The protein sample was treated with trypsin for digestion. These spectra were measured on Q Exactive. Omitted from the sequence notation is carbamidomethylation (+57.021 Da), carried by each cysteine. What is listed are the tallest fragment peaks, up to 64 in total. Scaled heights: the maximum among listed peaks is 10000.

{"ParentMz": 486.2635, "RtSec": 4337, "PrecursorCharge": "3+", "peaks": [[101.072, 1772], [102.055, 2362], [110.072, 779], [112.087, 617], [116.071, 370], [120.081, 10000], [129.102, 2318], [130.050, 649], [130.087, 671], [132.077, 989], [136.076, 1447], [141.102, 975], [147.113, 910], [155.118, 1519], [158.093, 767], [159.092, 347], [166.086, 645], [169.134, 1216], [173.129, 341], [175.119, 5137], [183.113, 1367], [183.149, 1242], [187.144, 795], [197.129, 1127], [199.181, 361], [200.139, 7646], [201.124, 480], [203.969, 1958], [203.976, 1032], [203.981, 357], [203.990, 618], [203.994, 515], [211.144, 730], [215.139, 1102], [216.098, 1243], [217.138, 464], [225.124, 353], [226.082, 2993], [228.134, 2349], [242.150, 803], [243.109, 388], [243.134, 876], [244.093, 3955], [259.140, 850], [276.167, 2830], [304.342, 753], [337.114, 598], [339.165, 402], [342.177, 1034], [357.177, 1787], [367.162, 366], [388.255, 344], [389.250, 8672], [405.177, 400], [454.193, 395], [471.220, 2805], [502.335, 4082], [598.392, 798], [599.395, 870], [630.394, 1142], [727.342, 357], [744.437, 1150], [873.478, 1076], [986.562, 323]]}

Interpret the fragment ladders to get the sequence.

The precursor ion (m/z 486.2635, charge 3+) has a neutral mass of 1455.769 Da.

Start at 19.018 (water plus a proton) and follow the y series from the C-terminus:
y1 175.119: +156.101 = R
y2 276.167: +101.048 = T
y3 389.250: +113.083 = L/I
y4 502.335: +113.085 = L/I
y5 630.394: +128.059 = Q
y6 744.437: +114.043 = N
y7 873.478: +129.041 = E
y8 986.562: +113.084 = L/I
Beyond the last y ion, up to the whole peptide (MH+): 470.21 = an unread stretch

Beginning at a proton (1.007), read the b ions from the N-terminus:
b2 228.134: +227.127 = a gap that fits A + R, or L/I + N, or Q + V (order open)
b3 342.177: +114.043 = N
b4 471.220: +129.043 = E

Reading, N- to C-terminus: [gap 227.127]NELENQLLTR (unresolved stretches are given as masses). I and L are not distinguished.

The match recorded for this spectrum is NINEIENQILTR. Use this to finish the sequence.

The gap of 227.127 is NI, calculated 227.127.
The whole peptide comes to 1455.768 Da, against 1455.769 measured.

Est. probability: 99%
Peak annotations: 101.072: Imm-Q | 102.055: Imm-E | 112.087: Imm-R-NH3 | 158.093: y1-NH3+ | 175.119: y1+ | 187.144: int(LT-CO) | 197.129: int(LT-H2O) | 200.139: a2+ | 215.139: int(LT) | 216.098: int(NE-CO) | 225.124: int(EI-H2O) | 226.082: int(NE-H2O) | 228.134: b2+ | 242.150: int(QI) | 243.109: int(NQ) | 243.134: int(EI) | 244.093: int(NE) | 259.140: y2-NH3+ | 276.167: y2+ | 339.165: int(INE-H2O) | 342.177: b3+ | 357.177: int(INE) | 389.250: y3+ | 454.193: b4-NH3+ | 471.220: b4+ | 502.335: y4+ | 630.394: y5+ | 744.437: y6+ | 873.478: y7+ | 986.562: y8+